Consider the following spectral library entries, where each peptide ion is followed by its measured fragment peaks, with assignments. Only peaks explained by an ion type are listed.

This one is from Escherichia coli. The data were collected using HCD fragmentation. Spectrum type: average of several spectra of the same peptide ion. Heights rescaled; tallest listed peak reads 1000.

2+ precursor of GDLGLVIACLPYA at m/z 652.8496
#1 Peak: 136.076 / 518 "Imm-Y"
#2 Peak: 157.133 / 36 "internal-IA-CO"
#3 Peak: 173.056 / 55 "b2"
#4 Peak: 175.053 / 52 "internal-AC"
#5 Peak: 185.128 / 98 "internal-IA"
#6 Peak: 233.128 / 891 "internal-PY-CO"
#7 Peak: 253.118 / 412 "y2"
#8 Peak: 261.123 / 578 "internal-PY"
#9 Peak: 270.181 / 108 "internal-GLV"
#10 Peak: 286.139 / 199 "b3"
#11 Peak: 325.150 / 130 "b4-H2O"
#12 Peak: 343.161 / 238 "b4"
#13 Peak: 350.171 / 1000 "y3"
#14 Peak: 387.206 / 126 "internal-VIAC"
#15 Peak: 428.251 / 176 "a5"
#16 Peak: 456.244 / 210 "b5"
Confidence: 0.99

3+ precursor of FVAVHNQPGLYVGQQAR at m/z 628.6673
#1 Peak: 136.076 / 578 "Imm-Y"
#2 Peak: 155.081 / 73 "internal-PG"
#3 Peak: 175.119 / 132 "y1"
#4 Peak: 186.087 / 21 "internal-GQ"
#5 Peak: 219.149 / 353 "a2"
#6 Peak: 235.144 / 135 "internal-YV-CO"
#7 Peak: 246.156 / 56 "y2"
#8 Peak: 247.144 / 130 "b2"
#9 Peak: 249.160 / 44 "internal-LY-CO"
#10 Peak: 252.109 / 44 "internal-HN"
#11 Peak: 263.139 / 37 "internal-YV"
#12 Peak: 268.165 / 64 "internal-PGL"
#13 Peak: 277.155 / 23 "internal-LY"
#14 Peak: 308.172 / 55 "internal-AVH"
#15 Peak: 318.181 / 36 "b3"
#16 Peak: 329.685 / 22 "y6^2"
#17 Peak: 357.187 / 27 "y3-NH3"
#18 Peak: 374.215 / 63 "y3"
#19 Peak: 380.167 / 57 "internal-HNQ"
#20 Peak: 422.215 / 35 "internal-AVHN"
#21 Peak: 431.229 / 21 "internal-PGLY"
#22 Peak: 475.746 / 54 "b9^2"
#23 Peak: 502.273 / 91 "y4"
#24 Peak: 532.287 / 30 "b10^2"
#25 Peak: 542.268 / 46 "y5-NH3"
#26 Peak: 544.796 / 22 "y10^2"
#27 Peak: 554.309 / 44 "b5"
#28 Peak: 559.295 / 1000 "y5"
#29 Peak: 641.337 / 23 "y6-NH3"
#30 Peak: 658.363 / 547 "y6"
#31 Peak: 668.352 / 59 "b6"
#32 Peak: 734.374 / 25 "y13^2"
#33 Peak: 779.385 / 31 "b7-NH3"
#34 Peak: 796.410 / 225 "b7"
#35 Peak: 804.395 / 31 "y7-NH3"
#36 Peak: 819.424 / 36 "y15^2"
#37 Peak: 821.426 / 492 "y7"
#38 Peak: 934.507 / 81 "y8"
#39 Peak: 950.485 / 191 "b9"
#40 Peak: 991.529 / 69 "y9"
#41 Peak: 1035.574 / 46 "a10"
#42 Peak: 1046.538 / 31 "b10-NH3"
#43 Peak: 1063.568 / 202 "b10"
#44 Peak: 1088.585 / 142 "y10"
#45 Peak: 1226.632 / 68 "b11"
#46 Peak: 1330.687 / 25 "y12"
Confidence: 0.99

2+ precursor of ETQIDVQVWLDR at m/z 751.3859
#1 Peak: 175.119 / 793 "y1"
#2 Peak: 212.103 / 124 "internal-TQ-H2O"
#3 Peak: 213.087 / 273 "b2-H2O"
#4 Peak: 230.113 / 199 "internal-TQ"
#5 Peak: 290.146 / 235 "y2"
#6 Peak: 341.145 / 923 "b3-H2O"
#7 Peak: 357.177 / 119 "internal-QID"
#8 Peak: 359.156 / 283 "b3"
#9 Peak: 403.230 / 289 "y3"
#10 Peak: 454.229 / 182 "b4-H2O"
#11 Peak: 569.256 / 216 "b5-H2O"
#12 Peak: 589.308 / 674 "y4"
#13 Peak: 688.377 / 423 "y5"
#14 Peak: 816.434 / 564 "y6"
#15 Peak: 915.502 / 445 "y7"
#16 Peak: 1030.527 / 1000 "y8"
#17 Peak: 1143.611 / 378 "y9"
Confidence: 0.99